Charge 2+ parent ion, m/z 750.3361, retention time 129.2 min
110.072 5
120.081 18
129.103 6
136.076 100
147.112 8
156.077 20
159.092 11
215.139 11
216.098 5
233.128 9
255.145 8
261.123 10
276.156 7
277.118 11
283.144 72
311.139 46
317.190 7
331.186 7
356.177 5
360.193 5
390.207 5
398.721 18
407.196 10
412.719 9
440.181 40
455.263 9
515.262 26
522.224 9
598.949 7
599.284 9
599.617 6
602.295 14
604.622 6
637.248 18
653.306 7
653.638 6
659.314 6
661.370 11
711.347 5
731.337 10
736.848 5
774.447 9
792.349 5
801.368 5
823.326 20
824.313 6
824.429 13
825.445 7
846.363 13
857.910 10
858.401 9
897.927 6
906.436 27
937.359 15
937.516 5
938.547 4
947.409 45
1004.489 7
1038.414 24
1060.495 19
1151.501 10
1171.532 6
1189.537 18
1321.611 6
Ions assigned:
- H immonium, 110.072
- F immonium, 120.081
- Y immonium, 136.076
- y1, 156.077
- int IT, 215.139
- int PY-CO, 233.128
- y2, 255.145
- int PY, 261.123
- int FE, 277.118
- a2, 283.144
- b2, 311.139
- int PYV, 360.193
- b3, 440.181
- y4, 515.262
- y5, 602.295
- y6, 731.337
- y7, 846.363
- y8, 947.409
- y9, 1060.495
- y10-H2O, 1171.532
- y10, 1189.537
Assignment: YFEITDESPYVH (confident, 99%)
PTMs: none
Molecular formula: C70H94N14O23
Precursor error: -2.7 ppm
Explained intensity: 56%
Backbone bonds with an ion: 9 of 11
Protein's organism: Homo sapiens
Observed mass: 1498.658 Da
Stretches of unproven order: Y1-F2, P9-Y10

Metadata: Sample organism: Homo sapiens. Fragmentation by HCD.